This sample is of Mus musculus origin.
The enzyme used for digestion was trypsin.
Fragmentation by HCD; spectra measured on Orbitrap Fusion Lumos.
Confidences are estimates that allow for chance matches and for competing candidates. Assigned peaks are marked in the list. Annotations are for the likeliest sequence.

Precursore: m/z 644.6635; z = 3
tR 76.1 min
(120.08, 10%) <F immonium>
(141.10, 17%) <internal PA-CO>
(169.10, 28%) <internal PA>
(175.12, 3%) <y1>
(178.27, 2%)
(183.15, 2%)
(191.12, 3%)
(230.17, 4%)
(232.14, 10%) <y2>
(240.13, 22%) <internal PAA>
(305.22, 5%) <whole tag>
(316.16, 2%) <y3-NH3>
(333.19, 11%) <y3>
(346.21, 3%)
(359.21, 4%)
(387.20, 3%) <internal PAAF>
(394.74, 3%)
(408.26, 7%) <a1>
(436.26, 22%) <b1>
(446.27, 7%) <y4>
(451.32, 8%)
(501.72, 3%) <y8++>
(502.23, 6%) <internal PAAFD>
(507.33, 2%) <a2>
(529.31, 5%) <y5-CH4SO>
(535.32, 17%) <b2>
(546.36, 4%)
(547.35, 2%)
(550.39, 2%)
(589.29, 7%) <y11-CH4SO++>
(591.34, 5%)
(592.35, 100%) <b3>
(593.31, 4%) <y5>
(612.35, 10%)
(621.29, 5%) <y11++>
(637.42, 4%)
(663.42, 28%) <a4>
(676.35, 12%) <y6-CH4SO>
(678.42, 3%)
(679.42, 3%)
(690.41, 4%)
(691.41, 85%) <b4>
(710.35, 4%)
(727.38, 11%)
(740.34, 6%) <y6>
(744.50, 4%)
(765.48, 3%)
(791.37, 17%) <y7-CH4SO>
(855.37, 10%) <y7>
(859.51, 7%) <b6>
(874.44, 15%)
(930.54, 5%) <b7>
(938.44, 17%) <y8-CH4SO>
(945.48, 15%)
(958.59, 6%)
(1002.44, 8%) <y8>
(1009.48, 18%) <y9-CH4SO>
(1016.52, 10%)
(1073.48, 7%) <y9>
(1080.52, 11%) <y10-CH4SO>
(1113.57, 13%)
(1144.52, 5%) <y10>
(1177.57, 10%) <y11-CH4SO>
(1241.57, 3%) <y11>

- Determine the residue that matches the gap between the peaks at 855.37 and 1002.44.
  Gap of 147.07 observed, consistent with residue mass 147.07 for phenylalanine (F).

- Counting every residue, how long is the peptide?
  Residues: 15.

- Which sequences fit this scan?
  [TMTpro]-MVGVPAAFDM[Oxidation]M[Oxidation]LTGR
How sure: 99%

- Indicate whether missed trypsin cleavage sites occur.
  There are none.

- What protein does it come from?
  Trifunctional enzyme subunit alpha, mitochondrial (Hadha, Q8BMS1), residues 191 to 205.

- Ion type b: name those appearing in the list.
  b1, b2, b3, b4, b6 and b7.